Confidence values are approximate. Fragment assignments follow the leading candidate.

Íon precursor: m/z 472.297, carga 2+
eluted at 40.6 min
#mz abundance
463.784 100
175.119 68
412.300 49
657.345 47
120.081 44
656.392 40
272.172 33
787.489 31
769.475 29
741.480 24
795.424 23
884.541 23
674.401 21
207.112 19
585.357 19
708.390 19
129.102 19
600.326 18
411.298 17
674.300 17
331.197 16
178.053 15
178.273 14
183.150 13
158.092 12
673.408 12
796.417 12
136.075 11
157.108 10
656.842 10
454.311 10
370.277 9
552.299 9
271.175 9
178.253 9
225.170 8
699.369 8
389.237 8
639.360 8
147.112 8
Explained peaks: {"y1": 175.119, "y6": 674.401, "y7": 787.489, "b4": 454.311, "b5": 585.357, "b6": 656.392, "b7": 769.475, "y1-H2O": 157.108, "y1-NH3": 158.092, "y2-NH3": 271.175, "b6-NH3": 639.360, "a7": 741.480, "p-NH3 2+": 463.784}
Interpretation: RLALMALR, probability 0.99
Modified residues: none
Molecular formula: C41H78N14O9S
Theoretical neutral mass: 942.5797 Da
Bonds covered: 6 of 7
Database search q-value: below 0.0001
Source protein: Cytochrome P450 2J5 (Cyp2j5, O54749)
Residues: 139-146
Precursor neutral mass: 942.579 Da
Residues the ladder does not order: A3-L4

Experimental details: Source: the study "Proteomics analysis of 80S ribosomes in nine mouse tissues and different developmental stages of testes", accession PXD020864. Sample origin: Mus musculus. Conditions of this sample: material: liver; time: adult; extract: 80S ribosome (monosome) proteins. The peptides result from digestion with trypsin. Instrument: Orbitrap Fusion Lumos (fragmentation by HCD).